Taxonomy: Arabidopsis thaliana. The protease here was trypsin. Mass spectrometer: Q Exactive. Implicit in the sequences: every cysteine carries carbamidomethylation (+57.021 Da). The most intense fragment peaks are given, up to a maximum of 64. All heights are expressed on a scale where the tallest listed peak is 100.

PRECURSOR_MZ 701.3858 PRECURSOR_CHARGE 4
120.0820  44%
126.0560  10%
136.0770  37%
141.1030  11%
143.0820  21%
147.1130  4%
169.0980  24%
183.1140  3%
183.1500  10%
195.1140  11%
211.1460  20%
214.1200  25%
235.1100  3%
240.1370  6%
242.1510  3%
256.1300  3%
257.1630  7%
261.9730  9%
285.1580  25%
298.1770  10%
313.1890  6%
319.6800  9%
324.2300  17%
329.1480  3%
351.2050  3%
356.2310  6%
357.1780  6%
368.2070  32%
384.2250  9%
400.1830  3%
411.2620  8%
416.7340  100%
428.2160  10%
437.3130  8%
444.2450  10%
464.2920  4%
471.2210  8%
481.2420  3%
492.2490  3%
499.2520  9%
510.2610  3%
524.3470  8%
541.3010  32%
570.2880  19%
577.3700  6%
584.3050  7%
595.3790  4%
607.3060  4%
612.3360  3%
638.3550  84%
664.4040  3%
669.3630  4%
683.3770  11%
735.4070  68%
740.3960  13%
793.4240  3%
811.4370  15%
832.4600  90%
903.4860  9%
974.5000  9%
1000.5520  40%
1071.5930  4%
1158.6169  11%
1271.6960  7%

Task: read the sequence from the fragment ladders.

The precursor m/z of 701.3858 at charge 4+ translates to a neutral mass of 2801.514 Da.

Reading the y ions from the C-terminus, with water plus a proton (19.018) as the start:
y1 147.1130: +128.0952 = K
y 444.2450: +297.1320 = a gap of unknown composition
y 541.3010: +97.0560 = P
y 638.3550: +97.0540 = P
y 735.4070: +97.0520 = P
y 832.4600: +97.0530 = P
y 903.4860: +71.0260 = A
y 1000.5520: +97.0660 = P
y 1071.5930: +71.0410 = A
y 1158.6169: +87.0239 = S
y 1271.6960: +113.0791 = L/I
MH+ exceeds the last y ion by 1530.83, corresponding to a gap of unknown composition

Starting from a proton (1.007), the b series reads from the N-terminus:
b2 143.0820: +142.0747 = possibly A + A
b3 214.1200: +71.0380 = A
b4 285.1580: +71.0380 = A
b5 384.2250: +99.0670 = V
b6 499.2520: +115.0270 = D
b7 570.2880: +71.0360 = A
b8 683.3770: +113.0890 = L/I
b9 740.3960: +57.0190 = G
b10 811.4370: +71.0410 = A
b11 974.5000: +163.0630 = Y

Between the cleavages of b 974.5000 and y 1271.6960, by the precursor mass: 557.33 = a gap of unknown composition

These singly charged ions give only part of the sequence: [gap 142.0747]AAVDALGAY[gap 557.33]LSAPAPPPP[gap 297.1320]K. Any L could be I.

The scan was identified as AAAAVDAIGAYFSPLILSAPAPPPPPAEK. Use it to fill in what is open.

AA accounts for the 142.0747 gap (calc. 142.074).
FSPLI accounts for the 557.33 gap (calc. 557.321).
PAE accounts for the 297.1320 gap (calc. 297.132).
The whole peptide comes to 2801.500 Da, against 2801.514 measured.

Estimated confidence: confident, 99%
Marked peaks: 416.7340 is y8^2, 832.4600 is y8, 638.3550 is y6, 735.4070 is y7, 120.0820 is Imm-F, 1000.5520 is y10, 136.0770 is Imm-Y, 368.2070 is y7^2, 541.3010 is y5, 214.1200 is b3, 285.1580 is b4, 169.0980 is AP internal, 143.0820 is b2, 211.1460 is PL internal, 570.2880 is b7, 324.2300 is PLI internal, 811.4370 is b10, 740.3960 is b9, 195.1140 is PP internal, 141.1030 is AP-28 internal, 683.3770 is b8, 1158.6169 is y12, 444.2450 is y4, 298.1770 is SPL internal, 183.1500 is PL-28 internal, 384.2250 is b5, 974.5000 is b11, 499.2520 is b6, 319.6800 is y6^2, 903.4860 is y9, 524.3470 is PLILS internal, 437.3130 is PLIL internal, 411.2620 is SPLI internal, 257.1630 is a4, 1271.6960 is y13, 240.1370 is APA internal, 313.1890 is AAAV internal, 357.1780 is AAVD internal, 356.2310 is a5, 1071.5930 is y11, 147.1130 is y1, 242.1510 is AAV internal, 256.1300 is SAP internal, 793.4240 is b10-18, 235.1100 is AY internal, 481.2420 is b6-18, 492.2490 is PPPAE internal